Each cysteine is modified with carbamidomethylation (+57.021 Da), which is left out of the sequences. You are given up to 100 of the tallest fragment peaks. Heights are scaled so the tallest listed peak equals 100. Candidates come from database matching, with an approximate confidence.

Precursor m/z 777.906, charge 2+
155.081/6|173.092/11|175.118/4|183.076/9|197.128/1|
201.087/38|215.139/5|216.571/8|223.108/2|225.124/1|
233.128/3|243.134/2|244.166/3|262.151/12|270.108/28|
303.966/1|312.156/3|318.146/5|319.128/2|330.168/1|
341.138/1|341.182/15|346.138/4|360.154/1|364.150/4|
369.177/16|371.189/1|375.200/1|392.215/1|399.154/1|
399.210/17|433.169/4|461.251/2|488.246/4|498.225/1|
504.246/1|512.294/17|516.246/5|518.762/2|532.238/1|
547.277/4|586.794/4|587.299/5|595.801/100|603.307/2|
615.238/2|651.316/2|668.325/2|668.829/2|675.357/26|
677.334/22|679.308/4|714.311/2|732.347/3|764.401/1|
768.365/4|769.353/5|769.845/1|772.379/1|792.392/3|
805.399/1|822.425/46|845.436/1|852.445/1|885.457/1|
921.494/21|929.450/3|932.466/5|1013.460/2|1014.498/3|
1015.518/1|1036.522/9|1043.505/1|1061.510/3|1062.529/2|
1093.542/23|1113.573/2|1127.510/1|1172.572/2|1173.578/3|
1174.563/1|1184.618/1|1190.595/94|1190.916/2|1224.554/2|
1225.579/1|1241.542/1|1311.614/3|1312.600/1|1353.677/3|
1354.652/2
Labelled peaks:
y2 +PK: 244.166
y8: 772.379
y9 +L: 885.457
y10 +E: 1014.498
y11 +V: 1113.573
y12 +A: 1184.618
b4: 371.189
b10: 1013.460
b14: 1311.614
Candidate: AGLEAVELDDGAAVPK
Assignment confidence: high, 90%
Modified residues: none; Elemental formula: C67H111N17O25; Calculated mass: 1553.7937 Da; Matched intensity: 3%; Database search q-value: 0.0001; Protein: Synaptic vesicle 2-related protein (SVOP, Q1JP63); Location: 43-58; Protein's organism: Bos taurus; Measured neutral mass: 1553.797 Da

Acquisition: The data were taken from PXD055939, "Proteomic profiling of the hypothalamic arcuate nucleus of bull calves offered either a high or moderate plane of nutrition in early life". The biological material was derived from Bos taurus. The study asks how a high versus moderate plane of nutrition from 2 to 12 weeks of age affects the proteome of the hypothalamic arcuate nucleus in dairy bull calves, in the context of earlier reproductive development. Arcuate nucleus tissue was collected at 12 weeks of age from calves in both diet groups and analysed by label-free proteomics, alongside miRNA and mRNA sequencing. Tissue homogenised with beads, protein extracted and digested with the PreOmics iST kit; peptides in 3% acetonitrile/0.1% formic acid analysed by label-free nanoLC-MS/MS on an M-Class UPLC coupled to a Q Exactive HF-X; MaxQuant/Andromeda search. Recorded for this sample: material: hypothalamic arcuate nucleus. Digestion enzyme: trypsin. Acquired with HCD fragmentation.